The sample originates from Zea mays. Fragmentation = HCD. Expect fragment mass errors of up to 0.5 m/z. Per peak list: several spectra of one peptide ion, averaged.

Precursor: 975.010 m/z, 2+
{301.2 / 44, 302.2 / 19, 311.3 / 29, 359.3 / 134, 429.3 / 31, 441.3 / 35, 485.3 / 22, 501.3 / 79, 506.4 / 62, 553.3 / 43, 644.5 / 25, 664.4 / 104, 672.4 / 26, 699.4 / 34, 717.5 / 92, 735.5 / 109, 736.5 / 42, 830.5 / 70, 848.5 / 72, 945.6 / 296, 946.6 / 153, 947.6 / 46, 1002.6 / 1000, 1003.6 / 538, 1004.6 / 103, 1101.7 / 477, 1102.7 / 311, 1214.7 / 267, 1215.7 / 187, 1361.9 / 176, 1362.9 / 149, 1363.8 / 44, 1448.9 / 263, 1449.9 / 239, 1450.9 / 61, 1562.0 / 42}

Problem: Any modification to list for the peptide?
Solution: No modification to report.

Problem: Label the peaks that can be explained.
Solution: y3 (359.3) | y4 (506.4) | y6 (664.4) | y9 (945.6) | y10 (1002.6) | y11 (1101.7) | y13 (1361.9) | y14 (1448.9) | y15 (1562.0) | b5 (501.3) | b9 (947.6) | b10 (1004.6) | y13-18^2 (672.4) | b7-18 or y7-18 (717.5) | y7 or b7 (735.5) | y12 or b12 (1214.7) | y9 iso1 (946.6) | y10 iso1 (1003.6) | y11 iso1 (1102.7) | y13 iso1 (1362.9) | y14 iso1 (1449.9)

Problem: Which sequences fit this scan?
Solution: SGDQLSFLVGPLAASFPSR (prob. 99%)

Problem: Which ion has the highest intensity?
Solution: The ion at m/z 1002.6 is y10, corresponding to the last 10 residues (GPLAASFPSR), charge 1+.

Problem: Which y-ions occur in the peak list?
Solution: y3, y4, y6, y9, y10, y11, y13, y14 and y15.